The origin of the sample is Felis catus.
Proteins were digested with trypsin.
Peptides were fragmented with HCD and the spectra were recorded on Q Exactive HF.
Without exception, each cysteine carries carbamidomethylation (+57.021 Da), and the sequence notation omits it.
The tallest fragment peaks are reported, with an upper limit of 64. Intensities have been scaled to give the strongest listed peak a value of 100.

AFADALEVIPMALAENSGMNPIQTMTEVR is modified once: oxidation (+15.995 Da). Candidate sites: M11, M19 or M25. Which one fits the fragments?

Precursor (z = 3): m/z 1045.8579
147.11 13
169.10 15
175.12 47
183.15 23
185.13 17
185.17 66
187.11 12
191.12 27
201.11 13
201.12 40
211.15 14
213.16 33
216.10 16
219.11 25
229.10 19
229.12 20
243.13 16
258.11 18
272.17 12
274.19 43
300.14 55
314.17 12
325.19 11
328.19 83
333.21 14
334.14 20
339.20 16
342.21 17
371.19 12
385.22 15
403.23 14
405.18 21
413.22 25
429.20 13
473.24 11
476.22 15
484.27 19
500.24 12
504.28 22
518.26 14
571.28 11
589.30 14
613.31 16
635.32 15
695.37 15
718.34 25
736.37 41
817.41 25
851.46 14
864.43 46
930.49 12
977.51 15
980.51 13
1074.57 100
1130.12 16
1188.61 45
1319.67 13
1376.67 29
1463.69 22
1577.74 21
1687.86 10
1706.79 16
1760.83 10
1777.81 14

It sits on M11: AFADALEVIPM(ox)ALAENSGMNPIQTMTEVR. M11, not M19, is consistent with y12+ at 1376.67, y13+ at 1463.69 and y14+ at 1577.74. The modification must be on M11, not on M25, to fit y7+ at 864.43, y9+ at 1074.57 and y10+ at 1188.61.

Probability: 0.99
Fragment ions:
1074.57,y9+
175.12,y1+
864.43,y7+
1188.61,y10+
274.19,y2+
736.37,y6+
1376.67,y12+
191.12,a2+
219.11,b2+
718.34,b7+
817.41,b8+
183.15,internal-IP-CO
504.28,y4+
1463.69,y13+
405.18,b4+
1577.74,y14+
334.14,internal-FAD
258.11,internal-ADA
342.21,internal-LEV
185.13,internal-AL
243.13,internal-LE
339.20,internal-PIQ
1706.79,y15+
977.51,y8+
635.32,y5+
385.22,y3-H2O+
476.22,b5+
589.30,b6+
403.23,y3+
211.15,internal-IP
1777.81,y16+
429.20,internal-DALE
201.11,b2-H2O+
930.49,b9+
314.17,internal-ALE
325.19,internal-NPI
Likely co-fragmented peptide: VIDIFDTDGNGEVDFKEFIEGVSQFSVK (3+), giving y1+ 147.11, b2+ 213.16, b3+ 328.19, y3+ 333.21, y6+ 695.37, y8+ 851.46, y9+ 980.51